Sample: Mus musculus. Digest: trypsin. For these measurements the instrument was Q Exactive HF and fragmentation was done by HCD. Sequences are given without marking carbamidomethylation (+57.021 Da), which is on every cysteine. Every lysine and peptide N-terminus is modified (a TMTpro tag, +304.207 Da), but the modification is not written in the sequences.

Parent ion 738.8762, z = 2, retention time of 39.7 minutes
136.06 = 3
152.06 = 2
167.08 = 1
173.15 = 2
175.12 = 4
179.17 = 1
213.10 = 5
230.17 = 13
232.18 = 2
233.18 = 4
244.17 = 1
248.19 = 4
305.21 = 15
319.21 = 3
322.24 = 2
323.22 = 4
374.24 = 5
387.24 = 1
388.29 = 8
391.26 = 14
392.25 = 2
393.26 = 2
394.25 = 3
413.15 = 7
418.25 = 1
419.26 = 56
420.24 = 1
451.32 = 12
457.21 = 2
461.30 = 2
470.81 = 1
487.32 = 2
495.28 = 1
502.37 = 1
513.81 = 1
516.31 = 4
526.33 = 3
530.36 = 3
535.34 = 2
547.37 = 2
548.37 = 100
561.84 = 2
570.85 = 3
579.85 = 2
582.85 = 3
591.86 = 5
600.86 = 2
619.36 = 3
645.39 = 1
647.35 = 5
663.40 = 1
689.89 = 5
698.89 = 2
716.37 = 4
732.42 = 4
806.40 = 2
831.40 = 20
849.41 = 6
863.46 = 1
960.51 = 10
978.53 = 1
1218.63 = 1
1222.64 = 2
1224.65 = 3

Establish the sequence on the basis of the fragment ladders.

In neutral form, the 2+ precursor at m/z 738.8762 has a mass of 1475.738 Da.

Here is the y series, read from the C-terminus and starting from water plus a proton (19.018):
y1 451.32: +432.30 = K(+304.21)
y2 548.37: +97.05 = P
y3 663.40: +115.03 = D
From the last y ion to the intact peptide (MH+): 813.35 = an unresolved gap

b ions in order from the N-terminus, measured from a proton (1.007):
b1 419.26: +418.25 = N with the terminal +304.21
b2 516.31: +97.05 = P
b3 647.35: +131.04 = M

The complement of y 663.40 lies 167.00 from b 647.35: S(+79.97)

The sequence assigned to this spectrum is NPMS[+79.9663]DPK, and its computed mass is 1475.734 Da.

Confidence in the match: 0.99
Fragment ions:
- 305.21: tag ion
- 391.26: a1+
- 419.26: b1+
- 451.32: y1+
- 516.31: b2+
- 530.36: y2-H2O+
- 548.37: y2+
- 619.36: a3+
- 645.39: y3-H2O+
- 647.35: b3+
- 663.40: y3+
- 689.89: p-H3PO4++
- 716.37: b4-H3PO4+
- 732.42: y4-H3PO4+
- 831.40: b5-H3PO4+
- 863.46: y5-H3PO4+
- 960.51: y6-H3PO4+